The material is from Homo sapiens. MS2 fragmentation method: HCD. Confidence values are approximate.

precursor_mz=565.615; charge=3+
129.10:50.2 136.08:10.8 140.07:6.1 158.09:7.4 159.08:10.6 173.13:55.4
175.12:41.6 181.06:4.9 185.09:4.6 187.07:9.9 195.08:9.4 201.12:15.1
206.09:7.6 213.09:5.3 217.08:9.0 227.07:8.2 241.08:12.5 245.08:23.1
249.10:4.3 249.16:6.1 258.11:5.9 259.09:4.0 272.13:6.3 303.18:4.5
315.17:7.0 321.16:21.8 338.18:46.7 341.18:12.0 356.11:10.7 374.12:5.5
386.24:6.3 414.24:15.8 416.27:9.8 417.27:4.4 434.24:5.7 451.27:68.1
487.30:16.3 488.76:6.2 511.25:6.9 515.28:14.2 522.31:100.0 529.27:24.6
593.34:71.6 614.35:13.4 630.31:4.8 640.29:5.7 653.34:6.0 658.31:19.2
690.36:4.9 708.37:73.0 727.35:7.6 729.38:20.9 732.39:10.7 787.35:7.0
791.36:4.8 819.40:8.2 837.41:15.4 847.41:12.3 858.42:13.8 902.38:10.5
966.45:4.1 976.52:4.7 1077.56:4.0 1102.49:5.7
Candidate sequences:
  SIKGEVDEEDAALYR: 0.99
Chemical formula: C72H115N19O28 | Monoisotopic mass: 1693.8159 Da | Intensity explained: 72% | Bonds covered: 12 of 14 | Precursor neutral mass: 1693.823 Da | Residues the ladder does not order: S1-I2, K3-G4
Fragment ions: y1 = 175.12, y2 = 338.18, y3 = 451.27, y4 = 522.31, y5 = 593.34, y6 = 708.37, y7 = 837.41, y8 = 966.45, b2 = 201.12, b4 = 386.24, b5 = 515.28, b6 = 614.35, b7 = 729.38, b8 = 858.42, b10 = 1102.49, y1-NH3 = 158.09, y2-NH3 = 321.16, y3-NH3 = 434.24, y6-H2O = 690.36, y7-H2O = 819.40, a2 = 173.13, int GE-CO = 159.08, int GE = 187.07, int DE-CO = 217.08, int DE-H2O = 227.07, int EE-H2O = 241.08, int DE = 245.08, int DAA = 258.11, int EE = 259.09, int KGE = 315.17, int DEE-H2O = 356.11, int DEE = 374.12, int KGEV = 414.24, immonium Y = 136.08